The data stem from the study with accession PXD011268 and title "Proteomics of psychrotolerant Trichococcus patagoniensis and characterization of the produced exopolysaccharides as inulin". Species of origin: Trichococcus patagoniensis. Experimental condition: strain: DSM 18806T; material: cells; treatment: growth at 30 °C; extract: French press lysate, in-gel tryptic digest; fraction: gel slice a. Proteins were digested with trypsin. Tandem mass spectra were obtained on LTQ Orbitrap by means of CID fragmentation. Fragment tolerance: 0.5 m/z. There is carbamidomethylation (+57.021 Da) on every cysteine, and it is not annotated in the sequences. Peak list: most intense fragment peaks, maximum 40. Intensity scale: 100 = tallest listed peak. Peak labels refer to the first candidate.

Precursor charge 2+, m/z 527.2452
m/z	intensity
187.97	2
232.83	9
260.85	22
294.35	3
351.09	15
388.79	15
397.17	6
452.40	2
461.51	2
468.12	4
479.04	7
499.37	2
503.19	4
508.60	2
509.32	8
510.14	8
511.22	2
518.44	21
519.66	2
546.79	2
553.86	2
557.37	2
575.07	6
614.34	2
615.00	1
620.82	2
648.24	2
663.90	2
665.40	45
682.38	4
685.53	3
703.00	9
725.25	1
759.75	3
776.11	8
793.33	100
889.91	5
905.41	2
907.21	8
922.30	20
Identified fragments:
y(3): 351.09
y(4): 479.04
y(5): 665.40
y(6): 793.33
y(6)²⁺: 397.17
y(7): 922.30
b(2): 260.85
b(3): 388.79
b(4): 575.07
b(5): 703.00
b(7): 907.21
y(6)-NH3: 776.11
a(2): 232.83
prec-H2O²⁺: 518.44
Best candidate: MEQWQGFK
Confidence in the match: confident
Modifications: none
Calculated monoisotopic mass: 1052.4750 Da
Precursor error: +0.8 ppm
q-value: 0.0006
Protein match: Formate acetyltransferase (C8U37_10827, A0A2T5IKY9)
Observed mass: 1052.476 Da